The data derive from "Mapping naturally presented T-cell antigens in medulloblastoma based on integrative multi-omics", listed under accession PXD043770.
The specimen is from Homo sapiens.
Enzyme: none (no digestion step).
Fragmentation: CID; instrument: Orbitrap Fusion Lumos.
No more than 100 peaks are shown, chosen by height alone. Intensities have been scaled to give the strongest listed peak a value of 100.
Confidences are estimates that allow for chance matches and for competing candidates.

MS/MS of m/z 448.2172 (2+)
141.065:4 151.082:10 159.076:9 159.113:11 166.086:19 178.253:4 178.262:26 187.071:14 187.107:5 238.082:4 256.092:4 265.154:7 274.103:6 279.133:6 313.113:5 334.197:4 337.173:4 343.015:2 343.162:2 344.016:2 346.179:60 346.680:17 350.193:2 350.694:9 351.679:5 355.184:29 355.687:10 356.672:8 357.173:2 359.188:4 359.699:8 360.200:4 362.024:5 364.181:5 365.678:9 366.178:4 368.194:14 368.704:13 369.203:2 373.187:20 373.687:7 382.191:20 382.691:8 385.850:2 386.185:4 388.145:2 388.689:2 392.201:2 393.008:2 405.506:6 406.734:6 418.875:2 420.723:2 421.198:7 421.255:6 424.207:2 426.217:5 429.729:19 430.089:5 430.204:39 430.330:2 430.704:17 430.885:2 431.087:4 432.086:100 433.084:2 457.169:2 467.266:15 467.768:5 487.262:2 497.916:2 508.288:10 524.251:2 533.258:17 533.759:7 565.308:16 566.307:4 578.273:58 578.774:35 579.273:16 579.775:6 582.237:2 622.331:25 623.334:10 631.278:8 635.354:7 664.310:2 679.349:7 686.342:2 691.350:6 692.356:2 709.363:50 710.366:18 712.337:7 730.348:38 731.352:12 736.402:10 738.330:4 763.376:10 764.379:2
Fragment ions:
m/z 166.086: y1
m/z 265.154: y2
m/z 421.255: y3
m/z 508.288: y4
m/z 565.308: y5
m/z 622.331: y6
m/z 709.363: y7
m/z 355.184: y7++
m/z 187.071: b2
m/z 274.103: b3
m/z 388.145: b5
m/z 631.278: b7
m/z 730.348: b8
m/z 365.678: b8++
m/z 691.350: y7-H2O
m/z 346.179: y7-H2O++
m/z 256.092: b3-H2O
m/z 313.113: b4-H2O
m/z 457.169: b6-H2O
m/z 712.337: b8-H2O
m/z 356.672: b8-H2O++
m/z 159.076: a2
m/z 346.680: y7-H2O++ isotope
m/z 355.687: y7++ isotope
m/z 357.173: b8-H2O++ isotope
m/z 366.178: b8++ isotope
m/z 566.307: y5 isotope
m/z 623.334: y6 isotope
m/z 692.356: y7-H2O isotope
m/z 710.366: y7 isotope
m/z 731.352: b8 isotope
Ranking: {"GESGGSRVF": 0.99}
PTMs: none
Monoisotopic mass: 894.4195 Da
Precursor error: +0.3 ppm
Intensity explained: 39%
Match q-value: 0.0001
Taxon: Homo sapiens
Neutral mass: 894.420 Da